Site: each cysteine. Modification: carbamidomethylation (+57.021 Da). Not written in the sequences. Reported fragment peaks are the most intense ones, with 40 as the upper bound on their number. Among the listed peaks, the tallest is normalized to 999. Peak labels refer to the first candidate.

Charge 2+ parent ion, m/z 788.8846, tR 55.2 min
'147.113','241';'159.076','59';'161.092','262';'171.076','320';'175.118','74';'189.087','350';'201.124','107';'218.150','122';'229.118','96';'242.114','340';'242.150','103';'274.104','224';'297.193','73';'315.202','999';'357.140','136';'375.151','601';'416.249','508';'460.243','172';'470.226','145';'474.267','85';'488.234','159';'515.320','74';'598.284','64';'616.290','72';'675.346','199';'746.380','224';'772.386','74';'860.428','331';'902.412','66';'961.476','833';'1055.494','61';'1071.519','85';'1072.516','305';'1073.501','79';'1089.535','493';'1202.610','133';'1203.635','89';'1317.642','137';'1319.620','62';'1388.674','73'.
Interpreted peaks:
147.113  y1
218.150  y2
315.202  y3
416.249  y4
515.320  y5
675.346  y6
746.380  y7
860.428  y8
961.476  y9
1089.535  y10
1202.610  y11
1317.642  y12
1388.674  y13
189.087  b2
375.151  b4
488.234  b5
616.290  b6
902.412  b9
201.124  y2-17
297.193  y3-18
1071.519  y10-18
1072.516  y10-17
171.076  b2-18
242.114  b3-18
357.140  b4-18
470.226  b5-18
598.284  b6-18
161.092  a2
460.243  a5
159.076  internal-SA
229.118  internal-DL
242.150  internal-LQ
274.104  internal-SAD
Suggested sequence: TSADLQTNACVTPAK
Estimated confidence: 99%
Chemical formula: C64H109N19O25S; Precursor mass error: -1.0 ppm; Share of listed intensity explained: 94%; Backbone bonds with an ion: 13 of 14; Protein: Arsenite methyltransferase (As3mt, Q8VHT6); Position in protein: 23-37; Neutral mass: 1575.755 Da

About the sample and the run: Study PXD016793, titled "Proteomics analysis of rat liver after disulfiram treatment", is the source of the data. Species sampled: Rattus norvegicus. The sample: strain: Sprague-Dawley; material: liver; treatment: disulfiram; dose: 100 mg/kg body weight; medium: standard diet; time: 12 weeks. The enzyme used for digestion was trypsin. MS instrument: Q Exactive | fragmentation: HCD.